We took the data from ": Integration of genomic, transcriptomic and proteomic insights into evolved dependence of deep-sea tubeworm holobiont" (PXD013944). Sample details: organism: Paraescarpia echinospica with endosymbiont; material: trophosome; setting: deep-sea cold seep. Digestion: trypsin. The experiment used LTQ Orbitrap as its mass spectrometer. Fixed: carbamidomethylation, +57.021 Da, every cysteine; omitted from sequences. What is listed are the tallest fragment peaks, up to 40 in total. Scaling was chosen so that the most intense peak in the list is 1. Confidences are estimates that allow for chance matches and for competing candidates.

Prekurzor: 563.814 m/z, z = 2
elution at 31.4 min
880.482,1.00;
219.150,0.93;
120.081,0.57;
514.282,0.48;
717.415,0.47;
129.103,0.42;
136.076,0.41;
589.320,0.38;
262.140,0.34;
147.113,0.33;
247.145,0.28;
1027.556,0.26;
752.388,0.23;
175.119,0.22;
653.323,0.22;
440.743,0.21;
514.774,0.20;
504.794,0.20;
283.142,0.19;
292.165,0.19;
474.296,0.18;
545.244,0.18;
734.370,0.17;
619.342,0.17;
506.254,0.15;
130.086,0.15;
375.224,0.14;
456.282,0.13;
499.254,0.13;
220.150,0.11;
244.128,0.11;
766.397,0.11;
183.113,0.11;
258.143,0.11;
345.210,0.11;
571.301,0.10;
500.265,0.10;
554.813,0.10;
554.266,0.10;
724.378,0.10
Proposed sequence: VFYKDVIDK (99%)
Molecular formula: C54H83N11O15; Share of listed intensity explained: 76%; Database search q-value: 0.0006; Neutral mass: 1125.613 Da
Peak assignments:
880.482,1.00 "y7";
219.150,0.93 "a2";
120.081,0.57 "imm. F";
514.282,0.48 "y8^2";
717.415,0.47 "y6";
129.103,0.42 "y1-18";
136.076,0.41 "imm. Y";
589.320,0.38 "y5";
262.140,0.34 "y2";
147.113,0.33 "y1";
247.145,0.28 "b2";
1027.556,0.26 "y8";
752.388,0.23 "b6";
175.119,0.22 "n/a";
653.323,0.22 "b5";
440.743,0.21 "y7^2";
514.774,0.20 "n/a";
504.794,0.20 "n/a";
283.142,0.19 "n/a";
292.165,0.19 "int(YK)";
474.296,0.18 "y4";
545.244,0.18 "n/a";
734.370,0.17 "n/a";
619.342,0.17 "n/a";
506.254,0.15 "n/a";
130.086,0.15 "y1-17";
375.224,0.14 "y3";
456.282,0.13 "y4-18";
499.254,0.13 "n/a";
220.150,0.11 "n/a";
244.128,0.11 "y2-18";
766.397,0.11 "n/a";
183.113,0.11 "n/a";
258.143,0.11 "n/a";
345.210,0.11 "n/a";
571.301,0.10 "y5-18";
500.265,0.10 "n/a";
554.813,0.10 "parent-18^2";
554.266,0.10 "n/a";
724.378,0.10 "n/a"